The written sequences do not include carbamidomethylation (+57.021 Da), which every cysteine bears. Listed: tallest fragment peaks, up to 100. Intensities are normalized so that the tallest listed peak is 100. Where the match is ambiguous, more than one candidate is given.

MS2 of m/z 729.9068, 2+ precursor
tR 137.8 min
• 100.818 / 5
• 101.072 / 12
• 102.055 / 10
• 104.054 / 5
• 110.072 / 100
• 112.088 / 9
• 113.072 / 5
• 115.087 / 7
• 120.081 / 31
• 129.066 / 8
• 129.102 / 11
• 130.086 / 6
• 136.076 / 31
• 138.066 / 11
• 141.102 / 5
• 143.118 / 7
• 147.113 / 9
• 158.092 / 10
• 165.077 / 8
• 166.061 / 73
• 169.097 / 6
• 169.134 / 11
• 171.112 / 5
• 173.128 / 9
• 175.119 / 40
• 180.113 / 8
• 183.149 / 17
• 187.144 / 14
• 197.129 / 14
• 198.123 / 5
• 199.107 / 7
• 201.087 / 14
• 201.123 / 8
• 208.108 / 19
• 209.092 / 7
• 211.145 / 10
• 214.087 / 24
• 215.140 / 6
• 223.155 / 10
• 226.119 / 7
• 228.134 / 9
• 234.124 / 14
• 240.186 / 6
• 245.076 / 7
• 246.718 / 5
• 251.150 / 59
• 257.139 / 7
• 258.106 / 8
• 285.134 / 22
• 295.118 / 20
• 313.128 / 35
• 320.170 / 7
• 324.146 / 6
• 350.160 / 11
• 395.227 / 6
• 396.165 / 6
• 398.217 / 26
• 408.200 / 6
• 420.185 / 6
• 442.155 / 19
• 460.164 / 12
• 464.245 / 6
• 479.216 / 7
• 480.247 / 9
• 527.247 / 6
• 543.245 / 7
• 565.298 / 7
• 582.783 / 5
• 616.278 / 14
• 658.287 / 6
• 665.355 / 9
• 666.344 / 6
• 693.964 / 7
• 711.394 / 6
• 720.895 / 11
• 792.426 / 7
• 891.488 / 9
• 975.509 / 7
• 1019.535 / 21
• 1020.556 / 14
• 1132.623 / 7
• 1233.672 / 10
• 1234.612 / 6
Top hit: QPTIGAVQVTTSTR 99%
Monoisotopic mass: 1457.7838 Da; Bond coverage: 8 of 13; Precursor neutral mass: 1457.799 Da; Cleavage: one end was not made by the enzyme
Explained peaks:
175.119 y1
464.245 y4
565.298 y5
792.426 y7
891.488 y8
1019.535 y10
1132.623 y11
1233.672 y12
226.119 b2
158.092 y1-NH3
208.108 b2-H2O
209.092 b2-NH3
480.247 b5-NH3
101.072 a1
198.123 a2
720.895 precursor-H2O(2+)
112.088 imm(R-NH3)

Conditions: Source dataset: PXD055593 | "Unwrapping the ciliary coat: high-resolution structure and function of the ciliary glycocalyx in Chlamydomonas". Taxon: Chlamydomonas reinhardtii. Sample details: strain: M32; genotype: wild type; material: isolated cilia. Protein digestion was performed with trypsin. How were the spectra acquired? On Q Exactive HF, using HCD.